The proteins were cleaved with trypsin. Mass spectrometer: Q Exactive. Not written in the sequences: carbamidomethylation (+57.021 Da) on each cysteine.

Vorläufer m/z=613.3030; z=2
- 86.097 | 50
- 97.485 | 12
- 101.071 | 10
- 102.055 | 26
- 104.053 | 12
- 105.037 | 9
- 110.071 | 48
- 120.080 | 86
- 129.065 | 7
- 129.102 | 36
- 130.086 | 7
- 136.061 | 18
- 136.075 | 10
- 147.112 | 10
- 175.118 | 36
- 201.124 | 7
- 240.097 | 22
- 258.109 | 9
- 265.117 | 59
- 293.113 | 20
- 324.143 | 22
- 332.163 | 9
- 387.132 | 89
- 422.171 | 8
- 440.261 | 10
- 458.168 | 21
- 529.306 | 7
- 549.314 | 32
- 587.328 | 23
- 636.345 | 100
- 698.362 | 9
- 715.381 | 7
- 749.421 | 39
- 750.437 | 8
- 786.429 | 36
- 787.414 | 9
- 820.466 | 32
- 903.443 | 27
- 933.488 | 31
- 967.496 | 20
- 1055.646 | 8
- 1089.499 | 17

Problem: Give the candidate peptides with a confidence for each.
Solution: EYFAQFGHVK (99%)

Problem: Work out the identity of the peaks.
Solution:
147.112  y1
440.261  y4
587.328  y5
715.381  y6
786.429  y7
933.488  y8
293.113  b2
129.102  y1-H2O
130.086  y1-NH3
698.362  y6-NH3
422.171  b3-H2O
102.055  a1
265.117  a2
101.071  imm(Q)
110.071  imm(H)
120.080  imm(F)
136.075  imm(Y)

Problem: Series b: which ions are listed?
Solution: b2.

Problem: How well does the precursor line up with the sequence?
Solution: Calculation gives m/z 613.3037, hence an error of -1.1 ppm.

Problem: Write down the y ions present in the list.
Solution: y1, y4, y5, y6, y7 and y8.

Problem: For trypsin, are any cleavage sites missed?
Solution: None present.